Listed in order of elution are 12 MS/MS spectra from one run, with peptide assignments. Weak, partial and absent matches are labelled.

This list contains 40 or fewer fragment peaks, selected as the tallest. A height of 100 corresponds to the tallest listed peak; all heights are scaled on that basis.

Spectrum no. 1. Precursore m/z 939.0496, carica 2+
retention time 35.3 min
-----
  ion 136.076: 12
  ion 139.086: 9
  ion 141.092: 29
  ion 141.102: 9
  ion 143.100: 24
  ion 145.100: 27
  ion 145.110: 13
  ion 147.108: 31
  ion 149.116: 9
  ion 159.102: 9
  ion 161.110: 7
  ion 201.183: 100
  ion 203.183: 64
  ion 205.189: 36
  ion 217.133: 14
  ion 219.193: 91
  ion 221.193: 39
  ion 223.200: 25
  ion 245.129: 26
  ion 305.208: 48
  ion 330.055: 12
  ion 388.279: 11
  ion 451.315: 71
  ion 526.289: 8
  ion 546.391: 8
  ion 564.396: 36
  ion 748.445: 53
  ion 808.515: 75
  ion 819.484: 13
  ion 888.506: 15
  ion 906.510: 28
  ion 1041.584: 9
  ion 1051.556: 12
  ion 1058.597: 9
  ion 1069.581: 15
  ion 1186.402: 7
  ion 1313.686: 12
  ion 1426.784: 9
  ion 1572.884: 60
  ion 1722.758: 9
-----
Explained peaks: 451.315: y1; 564.396: y2; 808.515: y4; 1058.597: y6; 546.391: b2; 748.445: b4; 819.484: b5; 906.510: b6; 1069.581: b7; 1313.686: b9; 1426.784: b10; 1041.584: y6-NH3; 888.506: b6-H2O; 1051.556: b7-H2O; 526.289: b7-H2O++; 136.076: immonium Y; 305.208: intact tag
Top hit: K[+304.2054]LSDASYPFLK[+304.2054] - tentative, 60% or [+304.2054]-KLSDASYPFLK[+304.2054] - speculative, 35%

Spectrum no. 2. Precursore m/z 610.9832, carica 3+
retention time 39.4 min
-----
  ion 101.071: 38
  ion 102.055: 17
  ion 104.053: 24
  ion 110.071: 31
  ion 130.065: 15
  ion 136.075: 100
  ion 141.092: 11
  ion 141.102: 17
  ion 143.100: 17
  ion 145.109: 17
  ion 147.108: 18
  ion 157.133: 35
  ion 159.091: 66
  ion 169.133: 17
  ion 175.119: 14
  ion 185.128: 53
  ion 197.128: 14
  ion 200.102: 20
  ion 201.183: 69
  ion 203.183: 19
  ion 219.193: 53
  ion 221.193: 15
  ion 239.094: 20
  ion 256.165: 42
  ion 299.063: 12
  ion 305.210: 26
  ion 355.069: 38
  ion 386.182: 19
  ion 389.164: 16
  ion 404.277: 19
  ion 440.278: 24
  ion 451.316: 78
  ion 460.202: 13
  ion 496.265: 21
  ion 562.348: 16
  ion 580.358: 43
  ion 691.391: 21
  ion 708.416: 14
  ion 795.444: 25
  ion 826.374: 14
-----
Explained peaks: 451.316: y1; 580.358: y2; 708.416: y3; 795.444: y4; 185.128: b2; 256.165: b3; 562.348: y2-H2O; 691.391: y3-NH3; 157.133: a2; 200.102: internal AQ; 386.182: internal WAQ; 389.164: internal AMW; 460.202: internal AAMW; 101.071: immonium Q; 102.055: immonium E; 104.053: immonium M; 136.075: immonium Y; 159.091: immonium W; 305.210: intact tag
Top hit: IAAMWAQYTSQEK[+304.2054] - firm, 99%

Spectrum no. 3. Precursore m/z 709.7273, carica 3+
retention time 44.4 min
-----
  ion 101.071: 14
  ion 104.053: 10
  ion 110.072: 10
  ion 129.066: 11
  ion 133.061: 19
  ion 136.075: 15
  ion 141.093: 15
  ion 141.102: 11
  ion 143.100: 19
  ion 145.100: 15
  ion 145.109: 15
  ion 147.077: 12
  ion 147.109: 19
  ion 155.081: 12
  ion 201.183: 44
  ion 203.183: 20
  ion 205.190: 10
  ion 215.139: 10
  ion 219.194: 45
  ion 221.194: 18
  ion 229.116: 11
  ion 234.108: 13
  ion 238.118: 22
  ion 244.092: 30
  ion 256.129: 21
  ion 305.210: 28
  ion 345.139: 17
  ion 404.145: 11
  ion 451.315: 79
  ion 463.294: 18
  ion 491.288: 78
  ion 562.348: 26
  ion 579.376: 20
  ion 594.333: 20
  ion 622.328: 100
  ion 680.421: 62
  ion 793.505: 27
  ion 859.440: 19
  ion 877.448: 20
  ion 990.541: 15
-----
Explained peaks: 451.315: y1; 579.376: y2; 680.421: y3; 793.505: y4; 491.288: b1; 622.328: b2; 877.448: b5; 990.541: b6; 562.348: y2-NH3; 859.440: b5-H2O; 463.294: a1; 594.333: a2; 155.081: internal PG; 215.139: internal TL; 238.118: internal PGT-H2O; 244.092: internal N[+0.9840]Q; 256.129: internal PGT; 345.139: internal TN[+0.9840]Q; 101.071: immonium Q; 104.053: immonium M; 305.210: intact tag
Top hit: [+304.2054]-WMPGTLTN[+0.9840]QITQK[+304.2054] - fair, 80% or [+304.2054]-WMPGTLTNQ[+0.9840]ITQK[+304.2054] - speculative, 10%

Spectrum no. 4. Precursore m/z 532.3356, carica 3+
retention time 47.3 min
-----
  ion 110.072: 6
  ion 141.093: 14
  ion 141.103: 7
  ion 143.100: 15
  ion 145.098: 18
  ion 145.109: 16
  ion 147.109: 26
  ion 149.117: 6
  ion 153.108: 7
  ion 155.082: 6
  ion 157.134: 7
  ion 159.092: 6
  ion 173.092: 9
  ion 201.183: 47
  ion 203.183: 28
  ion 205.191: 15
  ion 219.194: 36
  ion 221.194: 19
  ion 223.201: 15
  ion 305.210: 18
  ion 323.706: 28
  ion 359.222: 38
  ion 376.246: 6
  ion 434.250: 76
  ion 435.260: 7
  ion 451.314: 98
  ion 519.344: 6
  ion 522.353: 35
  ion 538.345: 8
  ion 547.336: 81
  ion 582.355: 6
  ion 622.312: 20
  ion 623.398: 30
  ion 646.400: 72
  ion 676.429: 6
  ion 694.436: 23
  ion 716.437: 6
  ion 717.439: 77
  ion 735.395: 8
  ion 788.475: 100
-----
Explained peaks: 451.314: y1; 434.250: b1; 547.336: b2; 646.400: b3; 717.439: b4; 519.344: a2; 305.210: intact tag
Top hit: [+304.2054]-EIVALLAEK[+304.2054] selected as M+1 - good, 90%

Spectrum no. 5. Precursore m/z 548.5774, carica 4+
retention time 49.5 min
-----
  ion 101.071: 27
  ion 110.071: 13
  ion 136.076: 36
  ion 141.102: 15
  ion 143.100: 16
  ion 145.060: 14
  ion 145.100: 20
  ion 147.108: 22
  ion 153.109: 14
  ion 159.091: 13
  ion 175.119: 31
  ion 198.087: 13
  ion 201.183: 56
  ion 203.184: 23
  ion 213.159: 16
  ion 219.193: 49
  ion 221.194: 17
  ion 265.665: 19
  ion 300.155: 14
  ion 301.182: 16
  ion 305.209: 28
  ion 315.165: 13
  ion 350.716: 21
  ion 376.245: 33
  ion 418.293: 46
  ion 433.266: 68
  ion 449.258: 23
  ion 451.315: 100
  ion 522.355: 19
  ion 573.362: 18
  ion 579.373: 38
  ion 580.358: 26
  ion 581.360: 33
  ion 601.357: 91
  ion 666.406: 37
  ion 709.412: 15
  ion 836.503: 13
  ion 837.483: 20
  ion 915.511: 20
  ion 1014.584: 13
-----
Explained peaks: 451.315: y1; 522.355: y2; 579.373: y3; 666.406: y4; 836.503: y6; 376.245: b1; 433.266: b2; 601.357: b4; 915.511: b8; 1014.584: b9; 580.358: y9-H2O++; 709.412: y12-NH3++; 573.362: a4; 145.060: internal GS; 213.159: internal VI; 300.155: internal IQ[+0.9840]G; 315.165: internal AVGS; 305.209: intact tag
Top hit: [+304.2054]-AGPAVGSAVVIQ[+0.9840]GLSGAK[+304.2054] - fair, 70% or [+304.2054]-AGPAVGSAVVIQGLSGAK[+304.2054] selected as M+1 - speculative, 15%

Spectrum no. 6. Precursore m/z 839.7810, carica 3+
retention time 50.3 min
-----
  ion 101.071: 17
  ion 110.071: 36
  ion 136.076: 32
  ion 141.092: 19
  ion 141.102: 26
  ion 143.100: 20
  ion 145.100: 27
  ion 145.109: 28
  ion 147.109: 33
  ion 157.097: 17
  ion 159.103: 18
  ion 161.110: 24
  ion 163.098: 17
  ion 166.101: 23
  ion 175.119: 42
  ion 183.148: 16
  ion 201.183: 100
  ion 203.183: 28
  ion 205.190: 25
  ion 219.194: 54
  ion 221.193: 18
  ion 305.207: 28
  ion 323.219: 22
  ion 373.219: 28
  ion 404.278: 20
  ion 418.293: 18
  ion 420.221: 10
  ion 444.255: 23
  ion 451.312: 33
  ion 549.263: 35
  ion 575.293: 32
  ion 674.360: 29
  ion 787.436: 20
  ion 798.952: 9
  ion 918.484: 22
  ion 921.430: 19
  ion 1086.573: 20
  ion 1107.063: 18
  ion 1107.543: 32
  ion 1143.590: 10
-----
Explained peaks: 175.119: y1; 373.219: y3; 444.255: y4; 575.293: y5; 674.360: y6; 787.436: y7; 918.484: y8; 1143.590: y10; 101.071: immonium Q
Top hit: [+304.2054]-FIGTRPDPQGPQMLVMAPTR selected as M+1 - fair, 65% or [+304.2054]-FIGTRPDPQ[+0.9840]GPQMLVMAPTR - speculative, 20%

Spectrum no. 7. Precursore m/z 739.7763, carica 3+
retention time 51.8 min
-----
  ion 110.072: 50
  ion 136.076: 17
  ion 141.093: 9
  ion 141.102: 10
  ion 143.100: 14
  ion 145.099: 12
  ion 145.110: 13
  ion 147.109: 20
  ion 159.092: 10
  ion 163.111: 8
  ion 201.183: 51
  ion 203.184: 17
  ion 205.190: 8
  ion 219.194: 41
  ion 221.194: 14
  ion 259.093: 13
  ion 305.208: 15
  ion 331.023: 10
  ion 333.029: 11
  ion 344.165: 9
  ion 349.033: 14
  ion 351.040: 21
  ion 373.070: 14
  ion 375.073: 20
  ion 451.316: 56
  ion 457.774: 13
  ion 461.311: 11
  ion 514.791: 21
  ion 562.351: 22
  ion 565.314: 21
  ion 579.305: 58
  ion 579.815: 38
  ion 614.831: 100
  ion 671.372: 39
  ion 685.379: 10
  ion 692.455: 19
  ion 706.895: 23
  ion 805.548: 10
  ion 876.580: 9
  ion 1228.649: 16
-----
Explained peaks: 451.316: y1; 1228.649: b11
Top hit: [+304.2054]-LAPGGGEAAEALAPRVK[+304.2054] selected as M+2 - tentative, 60%

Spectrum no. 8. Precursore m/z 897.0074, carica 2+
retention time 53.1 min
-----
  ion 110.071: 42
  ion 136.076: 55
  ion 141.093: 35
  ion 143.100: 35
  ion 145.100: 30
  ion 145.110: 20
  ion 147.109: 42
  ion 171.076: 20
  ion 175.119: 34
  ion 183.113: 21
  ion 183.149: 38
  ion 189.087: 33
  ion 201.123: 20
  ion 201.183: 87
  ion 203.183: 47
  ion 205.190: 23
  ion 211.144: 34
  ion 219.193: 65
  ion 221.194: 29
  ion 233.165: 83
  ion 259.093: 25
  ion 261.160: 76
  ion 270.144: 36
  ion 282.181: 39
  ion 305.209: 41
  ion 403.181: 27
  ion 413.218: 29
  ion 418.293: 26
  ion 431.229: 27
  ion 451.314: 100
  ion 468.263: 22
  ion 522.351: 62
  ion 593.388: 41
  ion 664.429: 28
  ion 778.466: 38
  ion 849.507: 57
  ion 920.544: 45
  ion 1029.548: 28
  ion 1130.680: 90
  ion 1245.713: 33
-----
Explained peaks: 451.314: y1; 522.351: y2; 593.388: y3; 664.429: y4; 778.466: y5; 849.507: y6; 920.544: y7; 1130.680: y9; 1245.713: y10; 261.160: b2; 431.229: b4-H2O; 233.165: a2; 171.076: internal ST-H2O; 183.113: internal TV-H2O; 183.149: internal PL-CO; 189.087: internal ST; 201.123: internal TV; 211.144: internal PL; 282.181: internal PLA; 403.181: internal STVD; 305.209: intact tag
Top hit: LFSTVDPLAANAAAK[+304.2054] - firm, 99%

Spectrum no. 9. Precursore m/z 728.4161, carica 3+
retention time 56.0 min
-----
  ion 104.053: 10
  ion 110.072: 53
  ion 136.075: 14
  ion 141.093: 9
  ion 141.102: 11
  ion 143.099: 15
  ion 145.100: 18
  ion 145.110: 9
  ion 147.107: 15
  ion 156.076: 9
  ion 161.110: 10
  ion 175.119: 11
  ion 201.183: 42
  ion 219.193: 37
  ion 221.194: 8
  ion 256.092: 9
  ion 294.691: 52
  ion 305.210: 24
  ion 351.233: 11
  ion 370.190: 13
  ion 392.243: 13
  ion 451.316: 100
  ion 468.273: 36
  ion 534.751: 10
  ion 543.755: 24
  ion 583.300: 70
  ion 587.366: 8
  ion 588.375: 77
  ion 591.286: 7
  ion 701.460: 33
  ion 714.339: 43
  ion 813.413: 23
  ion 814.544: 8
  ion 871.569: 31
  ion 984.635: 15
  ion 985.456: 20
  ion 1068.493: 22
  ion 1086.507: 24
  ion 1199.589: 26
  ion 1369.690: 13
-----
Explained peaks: 451.316: y1; 588.375: y2; 294.691: y2++; 701.460: y3; 351.233: y3++; 814.544: y4; 871.569: y5; 468.273: b1; 583.300: b2; 714.339: b3; 813.413: b4; 985.456: b6; 1086.507: b7; 1199.589: b8; 1369.690: b10; 1068.493: b7-H2O; 104.053: immonium M; 110.072: immonium H; 136.075: immonium Y; 305.210: intact tag
Top hit: [+304.2054]-YN[+0.9840]MVGDTLIGIIHK[+304.2054] - tentative, 60% or [+304.2054]-YN[+0.9840]MVGDTLLGIIHK[+304.2054] - speculative, 35%

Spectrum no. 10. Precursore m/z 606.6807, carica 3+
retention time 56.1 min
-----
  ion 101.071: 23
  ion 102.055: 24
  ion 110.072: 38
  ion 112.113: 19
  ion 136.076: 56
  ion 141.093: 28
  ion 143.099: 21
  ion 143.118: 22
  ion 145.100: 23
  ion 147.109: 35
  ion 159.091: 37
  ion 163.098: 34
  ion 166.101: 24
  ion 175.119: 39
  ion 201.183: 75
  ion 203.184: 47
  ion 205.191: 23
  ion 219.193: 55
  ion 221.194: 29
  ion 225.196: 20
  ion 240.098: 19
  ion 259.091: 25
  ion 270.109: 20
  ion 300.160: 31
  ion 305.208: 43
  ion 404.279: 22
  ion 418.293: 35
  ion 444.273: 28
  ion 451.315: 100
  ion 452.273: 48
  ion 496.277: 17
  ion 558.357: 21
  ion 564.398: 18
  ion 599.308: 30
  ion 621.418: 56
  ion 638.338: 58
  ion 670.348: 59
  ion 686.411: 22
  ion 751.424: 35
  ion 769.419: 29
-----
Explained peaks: 451.315: y1; 564.398: y2; 621.418: y3; 452.273: b1; 599.308: b2; 670.348: b3; 769.419: b4; 102.055: immonium E; 305.208: intact tag
Top hit: [+304.2054]-FM[+15.9949]AVEQ[+0.9840]AVGLK[+304.2054] - fair, 80% or [+304.2054]-FM[+15.9949]AVEQAVGLK[+304.2054] selected as M+1 - speculative, 10%

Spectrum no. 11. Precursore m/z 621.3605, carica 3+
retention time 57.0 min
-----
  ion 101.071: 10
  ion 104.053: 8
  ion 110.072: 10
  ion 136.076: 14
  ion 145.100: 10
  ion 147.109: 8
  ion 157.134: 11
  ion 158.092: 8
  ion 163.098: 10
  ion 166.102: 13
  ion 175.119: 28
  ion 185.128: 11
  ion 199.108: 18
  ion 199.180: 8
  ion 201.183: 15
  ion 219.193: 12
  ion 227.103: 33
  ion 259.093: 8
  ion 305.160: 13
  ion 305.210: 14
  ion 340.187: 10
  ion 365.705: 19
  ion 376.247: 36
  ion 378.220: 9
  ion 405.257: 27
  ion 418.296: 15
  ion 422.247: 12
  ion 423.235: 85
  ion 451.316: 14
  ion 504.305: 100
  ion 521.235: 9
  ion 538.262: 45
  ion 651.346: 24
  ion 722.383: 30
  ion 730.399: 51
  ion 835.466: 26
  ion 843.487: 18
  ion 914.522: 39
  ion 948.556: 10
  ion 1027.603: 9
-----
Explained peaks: 175.119: y1; 423.235: y3; 538.262: y4; 651.346: y5; 722.383: y6; 835.466: y7; 948.556: y8; 376.247: b1; 504.305: b2; 730.399: b4; 843.487: b5; 914.522: b6; 1027.603: b7; 158.092: y1-NH3; 305.160: y2-NH3; 521.235: y4-NH3; 157.134: internal LA-CO; 185.128: internal LA; 199.108: internal PE-CO; 227.103: internal PE; 340.187: internal PEL; 101.071: immonium Q
Top hit: [+304.2054]-AQPELAILAIN[+0.9840]TFR - firm, 99%

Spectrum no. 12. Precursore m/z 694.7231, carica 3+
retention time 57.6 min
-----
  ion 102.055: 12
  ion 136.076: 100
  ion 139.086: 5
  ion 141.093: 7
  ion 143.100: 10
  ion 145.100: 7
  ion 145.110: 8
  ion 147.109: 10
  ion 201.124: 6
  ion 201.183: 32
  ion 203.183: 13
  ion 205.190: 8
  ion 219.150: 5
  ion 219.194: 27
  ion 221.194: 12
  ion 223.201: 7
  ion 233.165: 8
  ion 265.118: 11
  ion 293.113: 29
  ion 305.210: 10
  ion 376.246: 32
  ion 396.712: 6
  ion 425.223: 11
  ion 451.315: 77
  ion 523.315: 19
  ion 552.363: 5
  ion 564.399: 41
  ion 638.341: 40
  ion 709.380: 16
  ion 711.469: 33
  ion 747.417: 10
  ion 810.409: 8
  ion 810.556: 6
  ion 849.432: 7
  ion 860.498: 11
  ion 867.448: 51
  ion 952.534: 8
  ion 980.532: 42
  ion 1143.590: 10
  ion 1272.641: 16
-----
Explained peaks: 451.315: y1; 564.399: y2; 711.469: y3; 376.246: b1; 523.315: b2; 638.341: b3; 709.380: b4; 867.448: b6; 980.532: b7; 1143.590: b8; 1272.641: b9; 849.432: b6-H2O; 952.534: a7; 265.118: internal YE-CO; 293.113: internal YE; 102.055: immonium E; 136.076: immonium Y; 305.210: intact tag
Top hit: [+304.2054]-AFN[+0.9840]ATGIYEVFLK[+304.2054] - good, 90%

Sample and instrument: The analysed material came from Prorocentrum donghaiense. Trizol protein extraction, reduction/alkylation, trypsin digestion, C18 desalting, iTRAQ 8-plex labelling, high-pH reversed-phase fractionation, nano-LC-MS/MS on a Q Exactive. Experimental condition: material: cells; medium: K medium in filtered seawater (30 psu); itraq mix: 19, 22, 25 and 28 °C, two biological replicates each. The protease used was trypsin. The fragmentation method was HCD, and the measurements were made on Q Exactive.